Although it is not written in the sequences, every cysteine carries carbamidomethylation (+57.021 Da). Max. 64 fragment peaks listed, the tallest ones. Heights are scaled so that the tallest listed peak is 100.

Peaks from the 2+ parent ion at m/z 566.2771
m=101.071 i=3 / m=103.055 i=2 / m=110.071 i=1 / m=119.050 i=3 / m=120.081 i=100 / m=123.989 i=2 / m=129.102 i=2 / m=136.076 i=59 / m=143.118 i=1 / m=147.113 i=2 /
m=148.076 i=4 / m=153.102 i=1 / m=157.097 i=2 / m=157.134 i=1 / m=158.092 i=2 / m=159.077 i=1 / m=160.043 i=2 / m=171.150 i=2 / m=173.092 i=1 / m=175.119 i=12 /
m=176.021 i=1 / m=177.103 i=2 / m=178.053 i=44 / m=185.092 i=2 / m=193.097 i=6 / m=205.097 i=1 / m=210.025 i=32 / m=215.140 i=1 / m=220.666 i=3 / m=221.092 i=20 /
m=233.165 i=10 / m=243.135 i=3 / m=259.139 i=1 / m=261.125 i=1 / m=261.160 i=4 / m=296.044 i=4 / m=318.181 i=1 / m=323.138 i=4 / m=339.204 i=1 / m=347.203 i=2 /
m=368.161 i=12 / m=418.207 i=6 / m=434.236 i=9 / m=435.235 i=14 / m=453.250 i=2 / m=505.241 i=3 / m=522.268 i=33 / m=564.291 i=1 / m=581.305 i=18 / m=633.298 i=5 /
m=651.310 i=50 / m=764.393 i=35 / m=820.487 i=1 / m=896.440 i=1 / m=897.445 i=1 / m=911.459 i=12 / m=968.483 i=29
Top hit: YGFLESPYR, probability 0.99
Mods: none
Monoisotopic mass: 1130.5397 Da
Matched intensity: 73%
Bonds covered: 7 of 8
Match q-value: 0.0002
Precursor neutral mass: 1130.540 Da
Peak annotations: 120.081 -> imm F, 136.076 -> imm Y, 651.310 -> y5, 764.393 -> y6, 522.268 -> y4, 968.483 -> y8, 221.092 -> b2, 435.235 -> y3, 368.161 -> b3, 175.119 -> y1, 911.459 -> y7, 233.165 -> internal FL-CO, 193.097 -> a2, 418.207 -> y3-NH3, 633.298 -> y5-H2O, 261.160 -> internal FL, 505.241 -> y4-NH3, 243.135 -> internal LE, 177.103 -> internal GF-CO, 158.092 -> y1-NH3, 157.097 -> internal SP-CO, 185.092 -> internal SP, 261.125 -> internal PY, 215.140 -> internal LE-CO, 318.181 -> internal GFL, 205.097 -> internal GF

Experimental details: Digest: trypsin. MS/MS acquired on Orbitrap Fusion. The peak lists were processed by MaxQuant, which moves fragments of known charge to their 1+ m/z.